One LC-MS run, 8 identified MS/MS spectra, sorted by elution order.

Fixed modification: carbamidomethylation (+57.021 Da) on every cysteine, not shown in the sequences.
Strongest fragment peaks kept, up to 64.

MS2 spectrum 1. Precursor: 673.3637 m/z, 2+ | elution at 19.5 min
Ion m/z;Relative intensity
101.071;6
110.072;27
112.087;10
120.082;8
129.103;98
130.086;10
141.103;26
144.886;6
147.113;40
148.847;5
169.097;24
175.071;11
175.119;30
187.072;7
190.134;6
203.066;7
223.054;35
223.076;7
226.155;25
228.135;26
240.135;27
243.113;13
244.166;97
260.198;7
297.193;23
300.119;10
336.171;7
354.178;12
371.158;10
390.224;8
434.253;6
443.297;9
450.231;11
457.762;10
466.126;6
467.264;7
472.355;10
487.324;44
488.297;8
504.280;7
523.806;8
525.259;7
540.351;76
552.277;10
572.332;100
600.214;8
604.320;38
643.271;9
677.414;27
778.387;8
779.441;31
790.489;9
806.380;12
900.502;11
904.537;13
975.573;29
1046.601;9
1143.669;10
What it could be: {"SDPAANLHPAKPK": 0.99}
Annotation:
imm H	110.072
y1-H2O	129.103
y1-NH3	130.086
internal PA-CO	141.103
y1	147.113
internal PA	169.097
a2	175.071
b2	203.066
y2-H2O	226.155
internal NL	228.135
internal PAA	240.135
y2	244.166
internal PAK	297.193
b3	300.119
internal PAAN	354.178
b4	371.158
internal HPAK	434.253
y4	443.297
internal PAANL	467.264
y10^2+	523.806
y5	540.351
y11^2+	572.332
internal PAANLH	604.320
y6	677.414
a8	778.387
y7	790.489
b8	806.380
y8	904.537
y9	975.573
y10	1046.601
y11	1143.669

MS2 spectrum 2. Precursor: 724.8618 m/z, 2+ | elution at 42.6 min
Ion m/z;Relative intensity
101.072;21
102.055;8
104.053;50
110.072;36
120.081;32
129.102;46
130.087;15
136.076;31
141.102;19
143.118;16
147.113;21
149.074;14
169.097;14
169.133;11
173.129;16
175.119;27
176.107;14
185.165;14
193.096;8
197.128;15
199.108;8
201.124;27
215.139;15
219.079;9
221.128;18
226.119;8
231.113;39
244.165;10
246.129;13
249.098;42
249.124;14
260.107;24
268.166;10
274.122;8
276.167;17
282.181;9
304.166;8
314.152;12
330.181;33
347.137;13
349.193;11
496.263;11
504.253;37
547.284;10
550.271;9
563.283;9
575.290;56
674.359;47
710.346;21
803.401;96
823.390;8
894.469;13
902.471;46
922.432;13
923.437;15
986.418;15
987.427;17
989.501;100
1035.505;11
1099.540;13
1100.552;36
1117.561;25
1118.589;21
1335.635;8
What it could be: {"LSMQSVEVAGSGGAR": 0.99}
Annotation:
imm Q	101.072
imm E	102.055
imm M	104.053
a2	173.129
y1	175.119
b2	201.124
internal SM	219.079
internal MQ	260.107
a3	304.166
b3-H2O	314.152
internal SMQ	347.137
y6	504.253
y7	575.290
y8	674.359
y9	803.401
y10	902.471
y11	989.501
y12	1117.561
y14	1335.635

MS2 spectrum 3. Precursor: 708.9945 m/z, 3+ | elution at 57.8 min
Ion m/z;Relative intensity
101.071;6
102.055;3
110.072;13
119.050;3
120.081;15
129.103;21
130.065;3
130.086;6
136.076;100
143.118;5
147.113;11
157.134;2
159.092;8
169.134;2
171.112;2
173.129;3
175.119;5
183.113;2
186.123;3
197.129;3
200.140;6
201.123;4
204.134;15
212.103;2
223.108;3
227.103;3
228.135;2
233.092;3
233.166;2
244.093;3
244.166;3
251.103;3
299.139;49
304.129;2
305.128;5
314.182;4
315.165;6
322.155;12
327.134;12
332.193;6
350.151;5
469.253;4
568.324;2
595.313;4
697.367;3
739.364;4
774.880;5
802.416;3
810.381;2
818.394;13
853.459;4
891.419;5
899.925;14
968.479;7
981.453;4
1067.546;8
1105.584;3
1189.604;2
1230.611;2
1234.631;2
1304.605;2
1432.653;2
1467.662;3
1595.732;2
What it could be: {"YYYSANEEFRPEMLQGK": 0.99}
Annotation:
imm Q	101.071
imm E	102.055
imm F	120.081
y1-H2O	129.103
y1-NH3	130.086
imm Y	136.076
y1	147.113
y2-H2O	186.123
y2	204.134
internal YS-CO	223.108
internal PE	227.103
internal YS-H2O	233.092
internal NE	244.093
internal YS	251.103
a2	299.139
y3-H2O	314.182
y3-NH3	315.165
b2	327.134
y3	332.193
y12^2+	739.364
y13^2+	774.880
y7	802.416
y14^2+	818.394
y15-NH3^2+	891.419
y15^2+	899.925
y16^2+	981.453
y9	1105.584
y10	1234.631

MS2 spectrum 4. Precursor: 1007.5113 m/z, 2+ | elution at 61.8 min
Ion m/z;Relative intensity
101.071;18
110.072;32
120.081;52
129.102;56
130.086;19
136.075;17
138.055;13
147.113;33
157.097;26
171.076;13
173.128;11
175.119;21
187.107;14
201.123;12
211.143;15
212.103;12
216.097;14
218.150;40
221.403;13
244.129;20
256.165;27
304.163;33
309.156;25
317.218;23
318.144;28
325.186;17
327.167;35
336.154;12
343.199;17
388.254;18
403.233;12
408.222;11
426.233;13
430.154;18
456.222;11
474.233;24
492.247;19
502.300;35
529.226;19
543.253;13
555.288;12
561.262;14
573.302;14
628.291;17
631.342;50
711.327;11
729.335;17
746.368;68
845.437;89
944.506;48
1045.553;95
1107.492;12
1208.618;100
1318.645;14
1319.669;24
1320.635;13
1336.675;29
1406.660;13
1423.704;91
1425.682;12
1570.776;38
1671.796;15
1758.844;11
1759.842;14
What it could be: {"VGVSTFSQYTVVDENAVAK": 0.99}
Annotation:
imm Q	101.071
imm F	120.081
a2	129.102
y1-NH3	130.086
imm Y	136.075
y1	147.113
b2	157.097
internal VS	187.107
y2-NH3	201.123
internal SQ	216.097
y2	218.150
internal GVS	244.129
b3	256.165
y3	317.218
internal STF-H2O	318.144
b4-H2O	325.186
internal STF	336.154
b4	343.199
y4	388.254
b5-H2O	426.233
internal DENA	430.154
internal QYTV	492.247
y5	502.300
b6-H2O	573.302
y6	631.342
y7-NH3	729.335
y7	746.368
y8	845.437
y9	944.506
y10	1045.553
y11	1208.618
y12	1336.675
y13	1423.704
y14	1570.776
y16	1758.844
y16 13C	1759.842

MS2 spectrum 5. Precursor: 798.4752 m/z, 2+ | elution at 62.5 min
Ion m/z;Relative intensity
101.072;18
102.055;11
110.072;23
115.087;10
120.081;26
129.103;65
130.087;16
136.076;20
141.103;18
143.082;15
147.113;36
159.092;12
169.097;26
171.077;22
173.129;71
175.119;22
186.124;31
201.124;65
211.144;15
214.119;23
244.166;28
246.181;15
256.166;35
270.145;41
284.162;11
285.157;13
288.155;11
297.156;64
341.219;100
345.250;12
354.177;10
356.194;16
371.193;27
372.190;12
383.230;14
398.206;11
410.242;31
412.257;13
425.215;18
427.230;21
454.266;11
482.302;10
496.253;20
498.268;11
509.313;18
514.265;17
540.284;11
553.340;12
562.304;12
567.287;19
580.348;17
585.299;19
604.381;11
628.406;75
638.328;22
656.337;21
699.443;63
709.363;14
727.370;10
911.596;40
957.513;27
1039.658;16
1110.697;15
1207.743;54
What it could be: {"SLSTPAQLVAPSVVVK": 0.99}
Annotation:
imm Q	101.072
y1-H2O	129.103
y1-NH3	130.087
y1	147.113
a2	173.129
b2	201.124
y2	246.181
b3-H2O	270.145
internal PSV	284.162
b3	288.155
internal PAQ	297.156
internal QLV	341.219
y3	345.250
b4-H2O	371.193
internal PSVV	383.230
internal TPAQ	398.206
internal PAQL	410.242
internal AQLV	412.257
internal PSVVV	482.302
internal PAQLV	509.313
internal PAQLVA	580.348
y12^2+	604.381
y6	628.406
y7	699.443
y9	911.596
y10	1039.658
y11	1110.697
y12	1207.743

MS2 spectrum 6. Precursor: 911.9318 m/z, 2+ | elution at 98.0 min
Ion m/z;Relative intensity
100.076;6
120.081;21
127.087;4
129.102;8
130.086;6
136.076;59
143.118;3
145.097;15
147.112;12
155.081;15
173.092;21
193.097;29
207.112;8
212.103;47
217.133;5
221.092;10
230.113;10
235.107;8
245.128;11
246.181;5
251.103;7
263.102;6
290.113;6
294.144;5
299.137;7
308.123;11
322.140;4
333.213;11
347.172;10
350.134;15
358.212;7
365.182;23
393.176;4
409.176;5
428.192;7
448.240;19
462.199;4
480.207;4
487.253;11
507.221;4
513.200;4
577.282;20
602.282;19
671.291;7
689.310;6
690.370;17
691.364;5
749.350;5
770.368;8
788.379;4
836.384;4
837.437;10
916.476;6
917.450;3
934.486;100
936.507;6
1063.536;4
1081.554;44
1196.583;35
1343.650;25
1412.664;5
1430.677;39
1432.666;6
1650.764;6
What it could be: {"ATGYSFDFPFLEDSVK": 0.99}
Annotation:
imm F	120.081
y1-H2O	129.102
y1-NH3	130.086
imm Y	136.076
a2	145.097
y1	147.112
b2-H2O	155.081
b2	173.092
internal GY-CO	193.097
internal SF-CO	207.112
b3-H2O	212.103
internal FP-CO	217.133
internal GY	221.092
b3	230.113
internal SF	235.107
internal FP	245.128
y2	246.181
internal YS	251.103
internal FD	263.102
internal GYS-H2O	290.113
internal GYS	308.123
internal TGY	322.140
y3	333.213
internal SFD	350.134
internal PFL	358.212
a4	365.182
b4	393.176
y4	448.240
b5-H2O	462.199
b5	480.207
internal PFLE	487.253
internal FDFP	507.221
internal YSFD	513.200
y5	577.282
internal PFLED	602.282
internal PFLEDS	689.310
y6	690.370
y7	837.437
y8-H2O	916.476
y8	934.486
y9-H2O	1063.536
y9	1081.554
y10	1196.583
y11	1343.650
y12-H2O	1412.664
y12	1430.677
y14	1650.764

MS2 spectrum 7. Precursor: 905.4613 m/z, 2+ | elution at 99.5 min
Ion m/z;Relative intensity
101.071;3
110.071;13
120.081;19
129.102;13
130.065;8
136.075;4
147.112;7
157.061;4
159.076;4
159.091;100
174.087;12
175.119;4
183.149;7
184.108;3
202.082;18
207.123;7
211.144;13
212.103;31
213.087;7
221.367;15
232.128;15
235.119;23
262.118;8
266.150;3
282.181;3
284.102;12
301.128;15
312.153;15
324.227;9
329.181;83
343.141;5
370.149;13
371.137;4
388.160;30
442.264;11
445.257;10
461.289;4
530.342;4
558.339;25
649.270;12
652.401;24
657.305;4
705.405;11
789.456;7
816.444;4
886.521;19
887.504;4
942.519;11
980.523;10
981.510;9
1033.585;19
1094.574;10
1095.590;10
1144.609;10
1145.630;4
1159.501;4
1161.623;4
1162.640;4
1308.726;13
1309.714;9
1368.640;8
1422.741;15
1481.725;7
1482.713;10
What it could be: {"NSWNFQFPHPLLPNV": 0.99}
Annotation:
imm Q	101.071
imm H	110.071
imm F	120.081
imm W	159.091
a2	174.087
internal PL-CO	183.149
internal PN-CO	184.108
b2	202.082
internal PH-CO	207.123
internal PL	211.144
internal PN	212.103
y2	232.128
internal PH	235.119
internal NF	262.118
internal WN	301.128
y3-NH3	312.153
internal PLL	324.227
y3	329.181
b3-H2O	370.149
b3-NH3	371.137
b3	388.160
y4	442.264
internal PHPL	445.257
internal HPLL	461.289
internal PHPLL	558.339
b5	649.270
y6	652.401
y7	789.456
y9	1033.585
y10-NH3	1144.609
b11	1368.640
y12	1422.741
b12	1481.725

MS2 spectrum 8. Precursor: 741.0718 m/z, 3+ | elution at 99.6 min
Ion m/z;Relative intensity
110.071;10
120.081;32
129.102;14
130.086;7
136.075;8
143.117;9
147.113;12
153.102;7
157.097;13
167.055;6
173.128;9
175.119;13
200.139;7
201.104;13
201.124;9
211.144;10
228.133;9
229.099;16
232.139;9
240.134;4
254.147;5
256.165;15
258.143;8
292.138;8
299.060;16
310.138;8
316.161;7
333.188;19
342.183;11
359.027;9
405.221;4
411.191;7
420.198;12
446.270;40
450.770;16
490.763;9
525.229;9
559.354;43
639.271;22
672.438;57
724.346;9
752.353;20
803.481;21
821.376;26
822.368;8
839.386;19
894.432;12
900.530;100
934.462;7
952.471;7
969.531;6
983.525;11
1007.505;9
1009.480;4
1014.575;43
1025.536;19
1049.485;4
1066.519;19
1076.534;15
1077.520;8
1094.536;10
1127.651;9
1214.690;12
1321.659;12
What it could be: {"VGVPPDSQNLSINPMLLLTGR": 0.99}
Annotation:
a2	129.102
b2	157.097
internal LS-CO	173.128
y1	175.119
internal NL-CO	200.139
internal PM-CO	201.104
internal LS	201.124
internal NL	228.133
internal PM	229.099
y2	232.139
b3	256.165
internal PPD	310.138
y3-NH3	316.161
y3	333.188
internal PML	342.183
y4	446.270
y8^2+	450.770
internal PPDSQ	525.229
y5	559.354
internal PPDSQN	639.271
y6	672.438
y7	803.481
b9	894.432
y8	900.530
y18^2+	983.525
b10	1007.505
y9	1014.575
b11-H2O	1076.534
b11-NH3	1077.520
b11	1094.536
y10	1127.651
y11	1214.690
b13	1321.659

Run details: Sample organism: Homo sapiens. Experimental condition: material: liver tissue; method: LC-MS/MS, Q Exactive HF. The spectra were recorded with HCD fragmentation.